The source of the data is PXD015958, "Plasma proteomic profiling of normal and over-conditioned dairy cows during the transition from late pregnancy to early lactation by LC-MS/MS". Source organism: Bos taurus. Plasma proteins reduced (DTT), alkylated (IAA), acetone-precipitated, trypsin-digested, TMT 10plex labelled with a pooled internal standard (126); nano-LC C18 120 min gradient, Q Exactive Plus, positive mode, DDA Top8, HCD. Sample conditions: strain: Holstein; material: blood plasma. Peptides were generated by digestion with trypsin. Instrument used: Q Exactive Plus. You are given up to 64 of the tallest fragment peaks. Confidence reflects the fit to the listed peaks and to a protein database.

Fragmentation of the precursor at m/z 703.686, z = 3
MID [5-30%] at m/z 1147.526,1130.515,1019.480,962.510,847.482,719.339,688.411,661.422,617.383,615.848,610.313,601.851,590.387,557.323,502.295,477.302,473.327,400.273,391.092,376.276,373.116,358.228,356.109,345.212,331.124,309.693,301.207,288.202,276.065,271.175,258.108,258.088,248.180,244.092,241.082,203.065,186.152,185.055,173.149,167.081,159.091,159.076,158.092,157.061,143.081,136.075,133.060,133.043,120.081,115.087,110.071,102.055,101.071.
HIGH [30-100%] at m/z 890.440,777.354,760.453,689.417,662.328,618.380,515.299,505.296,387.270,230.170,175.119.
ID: (+229.16)-GAFLAASDQELDC(+57.02)DVLR, probability 0.99
Chemical formula: C87[13C]4H146N23[15N]O31S; Share of listed intensity explained: 72%; Cleavages seen: 15 of 16; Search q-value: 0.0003; Protein match: Serpin family D member 1 (SERPIND1, F6R4P6)
Matched peaks:
101.071  Imm-Q
102.055  Imm-E
115.087  internal AA-CO
120.081  Imm-F
133.043  Imm-C(cam)
143.081  internal AA
158.092  y1-NH3
159.076  internal AS
175.119  y1
185.055  internal SD-H2O
203.065  internal SD
230.170  intact tag
244.092  internal DQ
258.108  internal QE
271.175  y2-NH3
276.065  internal DC(+57.02)
288.202  y2
331.124  internal SDQ
358.228  b2
387.270  y3
391.092  internal DC(+57.02)D
477.302  a3
502.295  y4
505.296  b3
590.387  a4
618.380  b4
661.422  a5
662.328  y5
689.417  b5
760.453  b6
777.354  y6
847.482  b7
890.440  y7
962.510  b8
1019.480  y8
1130.515  y9-NH3